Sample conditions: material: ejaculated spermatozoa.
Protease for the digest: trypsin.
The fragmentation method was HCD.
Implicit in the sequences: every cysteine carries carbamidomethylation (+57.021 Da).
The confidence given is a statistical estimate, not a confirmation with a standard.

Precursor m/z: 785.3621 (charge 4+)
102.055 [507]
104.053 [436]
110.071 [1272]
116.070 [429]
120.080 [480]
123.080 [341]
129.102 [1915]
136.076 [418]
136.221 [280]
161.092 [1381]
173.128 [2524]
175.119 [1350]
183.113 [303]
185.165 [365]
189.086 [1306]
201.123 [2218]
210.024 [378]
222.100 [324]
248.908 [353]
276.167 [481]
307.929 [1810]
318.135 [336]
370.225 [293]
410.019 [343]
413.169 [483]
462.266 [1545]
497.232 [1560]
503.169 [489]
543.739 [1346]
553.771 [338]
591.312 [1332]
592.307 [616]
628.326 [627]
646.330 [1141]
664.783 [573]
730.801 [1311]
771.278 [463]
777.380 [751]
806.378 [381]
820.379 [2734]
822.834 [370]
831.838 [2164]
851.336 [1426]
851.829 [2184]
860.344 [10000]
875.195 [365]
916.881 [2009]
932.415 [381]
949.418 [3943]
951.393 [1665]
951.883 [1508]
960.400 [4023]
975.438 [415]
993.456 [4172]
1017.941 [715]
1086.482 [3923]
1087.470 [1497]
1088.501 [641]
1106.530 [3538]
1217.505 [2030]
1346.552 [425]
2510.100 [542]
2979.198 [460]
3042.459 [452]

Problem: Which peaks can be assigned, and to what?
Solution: {"imm. E": 102.055, "imm. M": 104.053, "imm. H": 110.071, "a2": 161.092, "internal IS-CO": 173.128, "y1": 175.119, "internal IS-H2O": 183.113, "b2": 189.086, "internal IS": 201.123, "y2": 276.167, "b3": 318.135, "y4": 462.266, "b9^2": 497.232, "y9^2": 543.739, "b10^2": 553.771, "y5": 591.312, "b6-H2O": 628.326, "b6": 646.330, "y11-H2O^2": 664.783, "y12^2": 730.801, "b7": 777.380, "y7": 820.379, "y14-H2O^2": 822.834, "y14^2": 831.838, "y15-H2O^2": 851.336, "y15-NH3^2": 851.829, "y15^2": 860.344, "y16^2": 916.881, "y8": 949.418, "y17-H2O^2": 951.393, "y17-NH3^2": 951.883, "y17^2": 960.400, "b9-H2O": 975.438, "b9": 993.456, "y9": 1086.482, "b10": 1106.530, "y10": 1217.505, "y11": 1346.552}

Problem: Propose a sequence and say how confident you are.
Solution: {"TSESKIMTDIISIGSDNEMHENDESVTR": 0.99}

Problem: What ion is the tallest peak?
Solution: At m/z 860.344 the ion is y15^2, which denotes the last 15 residues (GSDNEMHENDESVTR), charge 2+.

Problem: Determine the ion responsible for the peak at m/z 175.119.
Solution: What appears at m/z 175.119 is y1, namely the last residue (R), charge 1+.